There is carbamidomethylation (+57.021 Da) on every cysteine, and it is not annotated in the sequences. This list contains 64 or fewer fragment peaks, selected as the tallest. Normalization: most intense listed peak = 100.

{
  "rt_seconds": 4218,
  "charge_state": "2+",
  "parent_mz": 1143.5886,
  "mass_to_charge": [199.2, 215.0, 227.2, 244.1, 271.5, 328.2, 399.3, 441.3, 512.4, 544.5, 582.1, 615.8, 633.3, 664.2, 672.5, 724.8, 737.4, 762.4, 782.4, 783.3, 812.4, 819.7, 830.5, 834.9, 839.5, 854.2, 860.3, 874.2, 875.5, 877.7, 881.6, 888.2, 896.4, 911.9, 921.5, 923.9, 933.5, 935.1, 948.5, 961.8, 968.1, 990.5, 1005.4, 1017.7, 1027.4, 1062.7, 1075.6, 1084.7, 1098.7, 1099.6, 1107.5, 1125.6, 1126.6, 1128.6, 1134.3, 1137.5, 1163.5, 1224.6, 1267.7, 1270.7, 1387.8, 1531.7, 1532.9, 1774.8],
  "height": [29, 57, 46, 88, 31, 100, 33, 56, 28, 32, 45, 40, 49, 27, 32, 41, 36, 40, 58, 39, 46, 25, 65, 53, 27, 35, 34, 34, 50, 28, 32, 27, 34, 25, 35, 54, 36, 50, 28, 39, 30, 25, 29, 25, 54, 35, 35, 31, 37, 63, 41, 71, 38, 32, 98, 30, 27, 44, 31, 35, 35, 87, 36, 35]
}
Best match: TLIIADKGSYVSYLEGCTAPK
Confidence in the match: 99%
Mods: only the fixed ones | Formula: C102H164N24O33S | Matched intensity: 43% | Bond coverage: 14 of 20 | Observed mass: 2285.163 Da
Ion assignments: 328.2: b3+; 1134.3: precursor-H2O++; 244.1: y2+; 1531.7: y14+; 1125.6: y10+; 830.5: y15++; 215.0: b2+; 441.3: b4+; 923.9: y17++; 875.5: y8+; 633.3: y6+; 812.4: b8+; 1224.6: y11+; 762.4: y7+; 1126.6: y10+ isotope; 1532.9: y14+ isotope; 1387.8: y12+; 1774.8: y16+; 881.6: b9-H2O+; 512.4: b5+; 888.2: y16++

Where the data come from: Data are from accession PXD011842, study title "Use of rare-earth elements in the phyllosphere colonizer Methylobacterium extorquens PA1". Material from Methylorubrum extorquens PA1 was analysed. Conditions of this sample: strain: PA1; material: bacterial cells. Digested with trypsin. Which instrument and fragmentation? Orbitrap Fusion and HCD. The fragment scans are low resolution (about ±0.5 m/z).